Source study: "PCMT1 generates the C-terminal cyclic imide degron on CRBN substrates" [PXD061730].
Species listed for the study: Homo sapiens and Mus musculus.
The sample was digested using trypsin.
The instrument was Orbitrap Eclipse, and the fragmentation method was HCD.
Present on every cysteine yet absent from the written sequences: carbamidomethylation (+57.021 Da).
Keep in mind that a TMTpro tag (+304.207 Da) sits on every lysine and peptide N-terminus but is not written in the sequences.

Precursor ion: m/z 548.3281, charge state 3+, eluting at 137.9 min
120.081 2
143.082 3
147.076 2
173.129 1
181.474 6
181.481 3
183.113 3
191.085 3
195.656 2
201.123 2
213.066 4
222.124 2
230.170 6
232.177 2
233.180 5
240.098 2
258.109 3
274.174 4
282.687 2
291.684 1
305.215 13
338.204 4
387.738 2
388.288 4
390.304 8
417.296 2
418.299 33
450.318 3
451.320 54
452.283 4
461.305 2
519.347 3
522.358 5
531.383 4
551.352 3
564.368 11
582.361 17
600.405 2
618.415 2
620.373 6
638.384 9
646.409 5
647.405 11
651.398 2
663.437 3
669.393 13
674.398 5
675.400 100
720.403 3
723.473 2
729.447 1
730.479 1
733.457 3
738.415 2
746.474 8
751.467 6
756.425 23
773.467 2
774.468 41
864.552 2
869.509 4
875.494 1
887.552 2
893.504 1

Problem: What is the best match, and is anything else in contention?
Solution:
#1 LEQVLSSMK | 0.99

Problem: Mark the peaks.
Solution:
y1 451.320
y2 582.361
y2^2+ 291.684
y3 669.393
y4 756.425
y5 869.509
b1 418.299
b3 675.400
b4 774.468
b5 887.552
y4-H2O 738.415
a1 390.304
a2 519.347
a3 647.405
a4 746.474
int. LS-CO 173.129
int. LS-H2O 183.113
int. LS 201.123
int. EQ-H2O 240.098
int. EQ 258.109
tag ion 305.215